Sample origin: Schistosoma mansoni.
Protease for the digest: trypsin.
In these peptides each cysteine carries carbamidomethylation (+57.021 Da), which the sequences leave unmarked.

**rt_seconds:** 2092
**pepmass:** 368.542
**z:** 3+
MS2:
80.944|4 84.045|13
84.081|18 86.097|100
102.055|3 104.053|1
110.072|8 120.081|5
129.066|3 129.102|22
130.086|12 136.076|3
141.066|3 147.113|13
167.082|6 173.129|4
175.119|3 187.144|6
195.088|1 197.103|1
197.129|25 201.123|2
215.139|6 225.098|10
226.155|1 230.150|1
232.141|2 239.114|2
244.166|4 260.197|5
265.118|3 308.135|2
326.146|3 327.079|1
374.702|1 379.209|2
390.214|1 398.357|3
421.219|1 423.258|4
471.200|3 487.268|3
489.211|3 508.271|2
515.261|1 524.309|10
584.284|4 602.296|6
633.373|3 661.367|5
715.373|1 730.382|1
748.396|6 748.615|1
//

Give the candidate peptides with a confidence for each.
{"ELLSHTYIK": 0.99}

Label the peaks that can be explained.
84.045 [immonium E-H2O] | 84.081 [immonium K-NH3] | 86.097 [immonium L/I] | 102.055 [a1] | 110.072 [immonium H] | 129.102 [y1-H2O] | 130.086 [y1-NH3] | 136.076 [immonium Y] | 147.113 [y1] | 173.129 [int LS-CO] | 197.103 [int SH-CO] | 201.123 [int LS] | 215.139 [a2] | 225.098 [int SH] | 239.114 [int HT] | 260.197 [y2] | 265.118 [int TY] | 308.135 [int SHT-H2O] | 326.146 [int SHT] | 374.702 [y6++] | 423.258 [y3] | 489.211 [int SHTY] | 515.261 [int HTYI] | 524.309 [y4] | 661.367 [y5] | 730.382 [y6-H2O] | 748.396 [y6]

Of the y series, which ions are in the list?
y1, y2, y3, y4, y5 and y6.

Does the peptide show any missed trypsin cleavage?
There are none.

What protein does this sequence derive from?
non-specific serine/threonine protein kinase (G4LW63), residues 298 to 306.

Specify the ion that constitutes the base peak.
Identity of m/z 86.097: immonium L/I - the immonium ion of leucine or isoleucine.